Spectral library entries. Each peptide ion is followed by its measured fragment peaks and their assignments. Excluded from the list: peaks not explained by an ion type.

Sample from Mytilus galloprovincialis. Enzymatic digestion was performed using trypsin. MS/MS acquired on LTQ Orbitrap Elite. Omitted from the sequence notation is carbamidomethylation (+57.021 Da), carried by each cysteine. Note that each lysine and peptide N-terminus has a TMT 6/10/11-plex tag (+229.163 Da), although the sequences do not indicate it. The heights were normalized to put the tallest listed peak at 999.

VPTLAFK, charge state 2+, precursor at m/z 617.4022
{230.1700, 999} = intact tag
{294.1812, 37} = int(PTL-18)
{301.2435, 475} = a1
{312.1914, 59} = int(PTL)
{329.2385, 478} = b1
{376.2751, 126} = y1
{383.2290, 51} = int(PTLA)
{523.3439, 199} = y2
{527.3376, 36} = b3
{594.3813, 293} = y3
{612.4260, 25} = a4
{640.4233, 53} = b4
{707.4640, 124} = y4
{711.4611, 47} = b5
{808.5084, 125} = y5
{887.5538, 25} = y6-18
{905.5654, 853} = y6
ID confidence: confident

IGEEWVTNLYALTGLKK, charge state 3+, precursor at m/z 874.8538
{159.0916, 398} = Imm-W
{230.1697, 999} = intact tag
{376.2731, 249} = y1
{529.3162, 214} = b3
{658.3607, 756} = b4
{844.4447, 956} = b5
{903.6372, 654} = y4
{943.5078, 394} = b6
{1004.6803, 640} = y5
{1044.5565, 551} = b7
{1158.5801, 558} = b8
{1188.8035, 720} = y7
{1351.8616, 592} = y8
ID confidence: confident

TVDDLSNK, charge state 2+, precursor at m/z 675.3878
{230.1698, 999} = intact tag
{331.2178, 126} = b1
{376.2766, 157} = y1
{402.2888, 73} = a2
{490.3182, 98} = y2
{545.3132, 160} = b3
{577.3488, 181} = y3
{660.3405, 568} = b4
{690.4340, 260} = y4
{745.4285, 158} = a5
{773.4277, 104} = b5
{805.4600, 206} = y5
{860.4569, 137} = b6
{1019.5546, 197} = y7
ID confidence: confident

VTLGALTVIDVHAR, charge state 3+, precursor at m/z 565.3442
{110.0712, 229} = Imm-H
{173.1289, 102} = int(TV-28)
{175.1190, 160} = y1
{201.1243, 65} = int(TV)
{230.1705, 166} = intact tag
{246.1569, 63} = y2
{301.2452, 77} = a1
{329.2397, 110} = b1
{352.1626, 66} = int(DVH)
{366.1896, 129} = y3-17
{383.2159, 49} = y3
{430.2872, 170} = b2
{465.2542, 71} = y4-17
{482.2842, 290} = y4
{515.3762, 48} = a3
{543.3719, 186} = b3
{572.3972, 56} = a4
{580.2814, 45} = y5-17
{597.3114, 296} = y5
{600.3929, 708} = b4
{643.4330, 242} = a5
{671.4306, 999} = b5
{693.3688, 46} = y6-17
{710.3965, 620} = y6
{784.5135, 272} = b6
{809.4663, 327} = y7
{867.5534, 145} = b7-18
{885.5643, 118} = b7
{910.5103, 247} = y8
ID confidence: confident

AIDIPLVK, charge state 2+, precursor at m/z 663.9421
{183.1492, 27} = int(IP-28)
{211.1447, 62} = int(IP)
{230.1701, 476} = intact tag
{273.2125, 140} = a1
{301.2073, 259} = b1
{310.2118, 19} = int(PLV)
{376.2758, 262} = y1
{386.2969, 45} = a2
{414.2913, 117} = b2
{457.3340, 48} = y2-18
{475.3446, 155} = y2
{529.3185, 999} = b3
{588.4279, 41} = y3
{614.4071, 105} = a4
{642.4030, 292} = b4
{685.4812, 768} = y4
{739.4539, 46} = b5
{798.5659, 176} = y5
{824.5419, 16} = a6
{852.5426, 121} = b6
{913.5944, 82} = y6
{951.6049, 38} = b7
{1026.6726, 67} = y7
ID confidence: confident